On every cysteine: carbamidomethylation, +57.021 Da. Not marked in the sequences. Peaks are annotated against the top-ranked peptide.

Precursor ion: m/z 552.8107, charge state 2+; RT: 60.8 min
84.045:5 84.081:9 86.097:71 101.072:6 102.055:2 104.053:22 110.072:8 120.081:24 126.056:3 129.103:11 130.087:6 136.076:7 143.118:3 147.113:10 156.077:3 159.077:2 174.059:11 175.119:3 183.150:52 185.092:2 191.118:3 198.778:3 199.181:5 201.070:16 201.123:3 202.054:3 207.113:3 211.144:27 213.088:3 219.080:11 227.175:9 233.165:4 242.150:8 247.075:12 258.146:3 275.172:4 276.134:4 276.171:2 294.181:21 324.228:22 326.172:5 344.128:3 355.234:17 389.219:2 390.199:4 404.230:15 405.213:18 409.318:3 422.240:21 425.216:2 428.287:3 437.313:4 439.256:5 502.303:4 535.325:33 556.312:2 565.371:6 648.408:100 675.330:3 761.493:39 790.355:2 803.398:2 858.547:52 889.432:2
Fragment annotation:
147.113,y1
294.181,y2
422.240,y3
535.325,y4
648.408,y5
761.493,y6
858.547,y7
247.075,b2
344.128,b3
129.103,y1-H2O
130.087,y1-NH3
276.171,y2-H2O
404.230,y3-H2O
405.213,y3-NH3
219.080,a2
183.150,int PI-CO
185.092,int DP-CO
199.181,int IL-CO
211.144,int PI
213.088,int DP
227.175,int IL
242.150,int IQ
276.134,int QF
324.228,int PIL
326.172,int DPI
355.234,int LIQ
389.219,int IQF
437.313,int PILI
439.256,int DPIL
502.303,int LIQF
565.371,int PILIQ
84.045,imm. Q-NH3
84.081,imm. K-NH3
86.097,imm. L/I
101.072,imm. Q
104.053,imm. M
120.081,imm. F
Interpretation: MDPILIQFK
Chance of being right: 99%
Intensity explained: 86% | Bonds covered: 7 of 8 | Observed mass: 1103.607 Da

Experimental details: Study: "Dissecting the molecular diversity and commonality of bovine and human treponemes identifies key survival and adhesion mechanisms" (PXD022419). Sample conditions: organism: Treponema phagedenis; material: cell pellet. Protein digestion was performed with trypsin. Measured on Q Exactive.